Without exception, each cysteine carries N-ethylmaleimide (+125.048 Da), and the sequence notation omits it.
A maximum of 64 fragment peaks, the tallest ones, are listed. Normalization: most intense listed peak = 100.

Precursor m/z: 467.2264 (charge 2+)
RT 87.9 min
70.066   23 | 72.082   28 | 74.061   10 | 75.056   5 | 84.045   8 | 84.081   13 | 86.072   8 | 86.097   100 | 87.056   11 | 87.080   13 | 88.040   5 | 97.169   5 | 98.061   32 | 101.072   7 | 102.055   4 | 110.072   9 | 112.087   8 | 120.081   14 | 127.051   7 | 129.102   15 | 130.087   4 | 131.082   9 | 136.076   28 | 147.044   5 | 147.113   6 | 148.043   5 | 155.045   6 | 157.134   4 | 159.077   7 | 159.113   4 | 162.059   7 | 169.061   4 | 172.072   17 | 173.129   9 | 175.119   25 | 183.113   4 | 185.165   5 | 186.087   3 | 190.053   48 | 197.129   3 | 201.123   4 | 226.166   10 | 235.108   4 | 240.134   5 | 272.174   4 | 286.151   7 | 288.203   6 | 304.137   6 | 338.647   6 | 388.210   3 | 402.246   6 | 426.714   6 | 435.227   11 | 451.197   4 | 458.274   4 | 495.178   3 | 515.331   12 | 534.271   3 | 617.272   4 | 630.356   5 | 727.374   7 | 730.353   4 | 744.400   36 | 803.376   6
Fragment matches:
y1 175.119
y2 288.203
y3 402.246
y4 515.331
y5 630.356
y6 744.400
b1 190.053
y6-NH3 727.374
a1 162.059
parent-CH4SO^2 435.227
imm L/I 86.097
imm N 87.056
imm D 88.040
imm R-NH3 112.087
First choice: (+42.01)-M(+15.99)NDLNLR
Probability correct: 0.99
Lower-ranked matches: none close
Calculated monoisotopic mass: 932.4386 Da
Error: -0.3 ppm
Bond coverage: 6 of 6
Protein's organism: Drosophila melanogaster
Observed mass: 932.438 Da
Residues the ladder does not order: none

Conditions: Organism of origin: Drosophila melanogaster. The digest was prepared with trypsin. Mass spectrometer: Q Exactive Plus. Fragmentation method: HCD.